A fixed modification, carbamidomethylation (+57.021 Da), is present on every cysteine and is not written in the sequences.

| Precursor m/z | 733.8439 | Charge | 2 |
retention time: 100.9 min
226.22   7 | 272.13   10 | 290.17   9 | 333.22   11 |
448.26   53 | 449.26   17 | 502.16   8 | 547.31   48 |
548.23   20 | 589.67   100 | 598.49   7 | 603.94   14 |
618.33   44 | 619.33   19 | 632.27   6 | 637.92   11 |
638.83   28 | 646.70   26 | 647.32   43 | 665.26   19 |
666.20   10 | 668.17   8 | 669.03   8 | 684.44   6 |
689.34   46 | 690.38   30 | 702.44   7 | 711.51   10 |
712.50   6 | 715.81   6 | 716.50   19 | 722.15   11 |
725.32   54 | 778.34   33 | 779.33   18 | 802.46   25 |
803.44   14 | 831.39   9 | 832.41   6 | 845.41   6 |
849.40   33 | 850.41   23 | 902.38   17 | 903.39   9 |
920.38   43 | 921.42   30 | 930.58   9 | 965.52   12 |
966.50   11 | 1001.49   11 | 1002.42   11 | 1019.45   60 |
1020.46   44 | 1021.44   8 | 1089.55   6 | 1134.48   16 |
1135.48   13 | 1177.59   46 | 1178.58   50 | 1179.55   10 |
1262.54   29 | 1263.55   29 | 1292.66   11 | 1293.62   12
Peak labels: 589.67: y10++ | 1019.45: b10 | 725.32: precursor-H2O++ | 448.26: y3 | 547.31: y4 | 689.34: y6 | 1177.59: y10 | 618.33: y5 | 1020.46: b10 M+1 | 920.38: b9 | 849.40: b8 | 778.34: b7 | 921.42: b9 M+1 | 1262.54: b12 | 1263.55: b12 M+1 | 802.46: y7 | 850.41: b8 M+1 | 548.23: y4 M+1 | 665.26: b6 | 619.33: y5 M+1 | 779.33: b7 M+1 | 902.38: b9-H2O | 449.26: y3 M+1 | 1134.48: b11 | 803.44: y7 M+1 | 1135.48: b11 M+1 | 965.52: y8 | 1001.49: b10-H2O | 333.22: y2 | 1292.66: y11 | 637.92: y11-H2O++ | 272.13: b3-H2O | 666.20: b6 M+1 | 290.17: b3 | 903.39: b9-H2O M+1 | 831.39: b8-H2O | 502.16: b5
Best candidate: SSDPDYLAAVDKW [very high, 99%]
Modified residues: none
Chemical formula: C66H95N15O23
Mass error: +0.5 ppm
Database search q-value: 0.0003
Specificity: one end was not made by the enzyme
Order not shown by the fragments: P4-D5

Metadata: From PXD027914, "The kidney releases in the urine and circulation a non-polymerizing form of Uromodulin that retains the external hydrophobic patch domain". Source organism: Homo sapiens. Experimental condition: method: Orbitrap Fusion Lumos, chymotrypsin digest, CID. Proteins were digested with chymotrypsin. The experiment used CID for fragmentation. Fragments were measured at unit resolution, so match them within 0.5 m/z.